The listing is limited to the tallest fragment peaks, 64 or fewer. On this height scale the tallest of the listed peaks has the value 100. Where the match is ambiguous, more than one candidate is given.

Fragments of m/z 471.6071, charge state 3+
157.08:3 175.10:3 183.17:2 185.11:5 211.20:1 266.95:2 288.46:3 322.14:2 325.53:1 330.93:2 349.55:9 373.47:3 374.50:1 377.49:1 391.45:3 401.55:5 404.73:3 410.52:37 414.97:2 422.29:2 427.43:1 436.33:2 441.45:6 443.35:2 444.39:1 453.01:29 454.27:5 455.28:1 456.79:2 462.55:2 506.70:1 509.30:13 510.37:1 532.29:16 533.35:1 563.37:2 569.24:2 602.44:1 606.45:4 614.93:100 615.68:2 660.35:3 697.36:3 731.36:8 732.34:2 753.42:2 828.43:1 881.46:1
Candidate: AIPNIPFQMLLR (prob. 99%)
Modified residues: none; Calculated monoisotopic mass: 1411.8010 Da; Error: -1.1 ppm; Matched intensity: 60%; From protein: Pyruvate carboxylase (BEMITA_LOCUS11534, A0A7S5HG27); Taxon: Bemisia tabaci; Measured neutral mass: 1411.799 Da; Residues whose order the peaks leave open: A1-I2, P3-I5, M9-L10
Identified fragments: 175.10 y1+, 532.29 y4+, 660.35 y5+, 453.01 y7++, 614.93 y10++, 185.11 b2+, 606.45 b6+, 753.42 b7+, 881.46 b8+, 441.45 b8++, 563.37 b10++, 509.30 b5+ or y8++, 533.35 y4+ isotope

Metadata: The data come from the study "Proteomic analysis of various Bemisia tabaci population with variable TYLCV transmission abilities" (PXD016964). Source species: Bemisia tabaci. Experimental condition: material: whole adult insects; medium: cotton seedlings. Protein cleavage by trypsin. Instrument used: LTQ Orbitrap Velos. Fragment m/z values are accurate only to about 0.5.